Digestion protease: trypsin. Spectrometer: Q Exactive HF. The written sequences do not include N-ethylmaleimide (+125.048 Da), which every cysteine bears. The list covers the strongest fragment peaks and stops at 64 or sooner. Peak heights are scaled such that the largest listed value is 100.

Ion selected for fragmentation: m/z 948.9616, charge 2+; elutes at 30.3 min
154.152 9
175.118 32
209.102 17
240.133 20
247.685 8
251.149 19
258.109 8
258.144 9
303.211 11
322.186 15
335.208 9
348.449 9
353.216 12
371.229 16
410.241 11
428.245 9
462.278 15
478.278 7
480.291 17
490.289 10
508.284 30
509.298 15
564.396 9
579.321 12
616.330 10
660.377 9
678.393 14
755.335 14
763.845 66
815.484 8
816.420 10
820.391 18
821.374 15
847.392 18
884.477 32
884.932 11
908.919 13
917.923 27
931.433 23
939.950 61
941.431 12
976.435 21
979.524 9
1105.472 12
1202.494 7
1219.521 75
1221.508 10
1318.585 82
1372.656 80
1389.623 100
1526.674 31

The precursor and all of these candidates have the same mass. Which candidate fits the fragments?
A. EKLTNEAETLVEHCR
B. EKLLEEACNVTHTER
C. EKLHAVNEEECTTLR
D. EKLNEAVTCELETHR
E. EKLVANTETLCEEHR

It is C, EKLHAVNEEECTTLR.

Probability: 0.99
Matched peaks:
m/z 175.118: y1
m/z 209.102: HA internal
m/z 240.133: b2-18
m/z 251.149: LH internal
m/z 258.144: b2
m/z 322.186: LHA internal
m/z 353.216: b3-18
m/z 371.229: b3
m/z 480.291: a4
m/z 490.289: y4
m/z 508.284: b4
m/z 579.321: b5
m/z 660.377: b6-18
m/z 678.393: b6
m/z 755.335: y12-17^2
m/z 763.845: y12^2
m/z 820.391: y13^2
m/z 847.392: y6
m/z 939.950: parent-18^2
m/z 976.435: y7
m/z 1105.472: y8
m/z 1202.494: y9-17
m/z 1219.521: y9
m/z 1318.585: y10
m/z 1389.623: y11
m/z 1526.674: y12